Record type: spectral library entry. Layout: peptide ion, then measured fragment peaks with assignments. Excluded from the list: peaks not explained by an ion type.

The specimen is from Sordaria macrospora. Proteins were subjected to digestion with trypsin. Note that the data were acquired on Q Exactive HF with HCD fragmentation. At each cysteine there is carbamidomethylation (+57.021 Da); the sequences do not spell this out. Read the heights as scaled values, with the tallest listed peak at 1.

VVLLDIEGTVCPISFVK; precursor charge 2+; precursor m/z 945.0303
171.1492/0.51 = a2
199.1437/1.00 = b2
227.1756/0.19 = internal-LL
246.1794/0.14 = y2
312.2284/0.77 = b3
342.2027/0.53 = internal-LLD
393.2526/0.15 = y3
441.2690/0.23 = internal-VLLD
480.2820/0.25 = y4
540.3352/0.24 = b5
690.4130/0.59 = y6
850.4492/0.26 = y7
1107.5775/0.59 = y10
1236.6216/0.69 = y11
1349.6937/0.19 = y12
1464.7336/0.50 = y13
Match confidence: 0.99